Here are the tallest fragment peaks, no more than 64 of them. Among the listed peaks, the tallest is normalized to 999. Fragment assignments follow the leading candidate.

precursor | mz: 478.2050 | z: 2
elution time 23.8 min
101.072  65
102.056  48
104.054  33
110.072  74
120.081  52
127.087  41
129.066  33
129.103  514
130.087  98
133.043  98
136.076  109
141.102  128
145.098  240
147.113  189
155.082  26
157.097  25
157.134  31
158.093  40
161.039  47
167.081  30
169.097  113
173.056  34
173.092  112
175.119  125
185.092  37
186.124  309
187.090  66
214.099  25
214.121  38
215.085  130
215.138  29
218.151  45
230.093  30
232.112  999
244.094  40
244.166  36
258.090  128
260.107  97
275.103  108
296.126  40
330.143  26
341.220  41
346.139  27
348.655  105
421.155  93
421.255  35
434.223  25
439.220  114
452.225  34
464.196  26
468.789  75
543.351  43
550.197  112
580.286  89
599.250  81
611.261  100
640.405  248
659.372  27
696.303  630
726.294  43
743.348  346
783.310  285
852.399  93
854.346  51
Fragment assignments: y1 +K (147.113) | y3 +YE (439.220) | y4 +C[+57.0215] (599.250) | y5 +P (696.303) | y5^2 (348.655) | b2 +C[+57.0215]V (260.107) | y1-H2O (129.103) | y1-NH3 (130.087) | a1 (133.043) | a2 (232.112) | int(PC[+57.0215]Y) (421.155) | int(PC[+57.0215]YE) (550.197) | E immonium (102.056) | Y immonium (136.076)
Best hit: C[+57.0215]VPC[+57.0215]YEK (90%)
PTMs: carbamidomethylation on C1 and carbamidomethylation on C4
Theoretical neutral mass: 954.3939 Da
Explained intensity: 46%
Backbone bonds with an ion: 4 of 6
Protein match: Four and a half LIM domains protein 2 (FHL2, Q14192)
Precursor neutral mass: 954.395 Da
Order not fixed by the main ion series: C1-V2, Y5-E6

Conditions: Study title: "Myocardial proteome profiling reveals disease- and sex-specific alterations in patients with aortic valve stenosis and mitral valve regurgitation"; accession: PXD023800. Species: Homo sapiens. Recorded for this sample: run type: pooled QC; method: Q Exactive HF-X, label-free data-dependent acquisition, unfractionated. Protein cleavage by trypsin. The spectra were recorded with HCD fragmentation.